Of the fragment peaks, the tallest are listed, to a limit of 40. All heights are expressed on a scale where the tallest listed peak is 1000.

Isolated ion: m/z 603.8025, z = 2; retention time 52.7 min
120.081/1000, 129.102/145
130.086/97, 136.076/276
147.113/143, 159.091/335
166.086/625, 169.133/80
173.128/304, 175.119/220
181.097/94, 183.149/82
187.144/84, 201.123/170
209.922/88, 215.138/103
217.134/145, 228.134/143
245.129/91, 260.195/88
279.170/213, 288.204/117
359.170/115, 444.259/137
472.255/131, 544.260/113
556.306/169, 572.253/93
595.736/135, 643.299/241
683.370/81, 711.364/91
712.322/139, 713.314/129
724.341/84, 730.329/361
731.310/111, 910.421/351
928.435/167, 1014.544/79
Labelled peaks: y1 = 166.086, y2 = 279.170, b5 = 643.299, b6 = 730.329, b8 = 928.435, b6-H2O = 712.322, b8-H2O = 910.421, int. TL-CO = 187.144, int. TL = 215.138, imm(F) = 120.081, imm(W) = 159.091
Best match: WFTHASPTLF 99%
Modified residues: none; Elemental formula: C60H79N13O14; Precursor mass error: +2.9 ppm; Bonds covered: 4 of 9; Protein match: Ribonucleoside-diphosphate reductase large subunit (RRM1, P23921); Location: 197-206; Species: Homo sapiens; Stretches of unproven order: W1-A5, P7-T8

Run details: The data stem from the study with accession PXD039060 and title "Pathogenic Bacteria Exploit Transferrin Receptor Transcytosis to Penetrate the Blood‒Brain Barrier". The sample was sourced from Homo sapiens. Conditions of this sample: strain: HBMEC (human brain microvascular endothelial cells). Digestion was done with trypsin. The instrument was Q Exactive HF, and the fragmentation method was HCD.